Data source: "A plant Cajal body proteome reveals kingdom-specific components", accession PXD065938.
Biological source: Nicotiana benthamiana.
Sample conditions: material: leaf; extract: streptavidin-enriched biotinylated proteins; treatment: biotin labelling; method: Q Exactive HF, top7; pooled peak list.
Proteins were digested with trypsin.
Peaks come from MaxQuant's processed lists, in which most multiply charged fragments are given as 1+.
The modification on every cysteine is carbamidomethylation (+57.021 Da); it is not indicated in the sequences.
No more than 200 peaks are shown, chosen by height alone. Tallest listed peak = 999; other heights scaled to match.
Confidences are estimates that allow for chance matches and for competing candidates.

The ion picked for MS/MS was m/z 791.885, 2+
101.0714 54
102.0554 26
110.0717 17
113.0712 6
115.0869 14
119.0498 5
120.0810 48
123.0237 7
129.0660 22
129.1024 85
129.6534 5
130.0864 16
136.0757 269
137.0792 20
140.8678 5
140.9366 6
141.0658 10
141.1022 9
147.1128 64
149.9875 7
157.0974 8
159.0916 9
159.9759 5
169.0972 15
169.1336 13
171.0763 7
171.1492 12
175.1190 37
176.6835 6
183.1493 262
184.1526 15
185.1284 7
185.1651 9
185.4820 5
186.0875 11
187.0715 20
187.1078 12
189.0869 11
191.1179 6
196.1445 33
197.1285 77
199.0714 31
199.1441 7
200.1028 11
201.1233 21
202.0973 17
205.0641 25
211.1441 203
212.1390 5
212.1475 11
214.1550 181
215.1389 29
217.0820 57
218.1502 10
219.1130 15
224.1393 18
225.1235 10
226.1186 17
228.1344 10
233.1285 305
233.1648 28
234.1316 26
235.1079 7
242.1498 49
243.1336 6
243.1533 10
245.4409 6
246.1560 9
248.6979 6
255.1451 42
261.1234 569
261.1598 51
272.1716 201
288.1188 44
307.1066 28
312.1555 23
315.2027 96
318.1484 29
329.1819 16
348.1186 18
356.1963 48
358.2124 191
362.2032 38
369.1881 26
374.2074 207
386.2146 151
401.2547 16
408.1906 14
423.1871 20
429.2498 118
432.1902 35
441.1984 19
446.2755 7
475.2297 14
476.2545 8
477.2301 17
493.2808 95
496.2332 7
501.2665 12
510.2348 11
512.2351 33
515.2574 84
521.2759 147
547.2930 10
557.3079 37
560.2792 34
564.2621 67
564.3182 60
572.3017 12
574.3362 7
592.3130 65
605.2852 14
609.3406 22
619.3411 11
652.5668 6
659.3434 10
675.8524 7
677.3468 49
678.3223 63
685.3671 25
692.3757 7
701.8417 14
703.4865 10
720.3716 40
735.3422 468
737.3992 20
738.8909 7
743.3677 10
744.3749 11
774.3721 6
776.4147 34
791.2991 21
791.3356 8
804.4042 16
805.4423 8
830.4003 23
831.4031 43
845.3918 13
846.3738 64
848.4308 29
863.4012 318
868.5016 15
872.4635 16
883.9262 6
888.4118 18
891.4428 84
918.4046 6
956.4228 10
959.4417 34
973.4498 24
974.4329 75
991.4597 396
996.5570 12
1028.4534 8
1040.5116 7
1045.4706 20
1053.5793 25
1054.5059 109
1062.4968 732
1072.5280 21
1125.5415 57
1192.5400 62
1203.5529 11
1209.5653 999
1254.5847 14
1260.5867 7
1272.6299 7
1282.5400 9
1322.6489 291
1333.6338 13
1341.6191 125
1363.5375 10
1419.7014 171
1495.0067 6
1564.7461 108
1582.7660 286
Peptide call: QISEAYDVLSDSQK 90%
Mods: none
Molecular formula: C67H107N17O27
Calculated monoisotopic mass: 1581.7522 Da
Intensity explained: 17%
Annotation: 1582.7660 is p, 136.0757 is immonium Y, 214.1550 is a2, 1341.6191 is y12, 1054.5059 is y9, 129.1024 is y1-H2O, 891.4428 is y8, 564.2621 is y5, 147.1128 is y1, 1125.5415 is y10, 101.0714 is a1, 677.3468 is y6, 242.1498 is b2, 362.2032 is y3, 776.4147 is y7, 512.2351 is b5-NH3, 102.0554 is immonium E, 312.1555 is b3-NH3, 137.0792 is immonium Y 13C, 441.1984 is b4-NH3, 224.1393 is b2-H2O, 888.4118 is b8-H2O, 477.2301 is y4, 329.1819 is b3, 130.0864 is y1-NH3, 1254.5847 is y11, 1203.5529 is b11-H2O, 243.1533 is b2 13C, 225.1235 is b2-NH3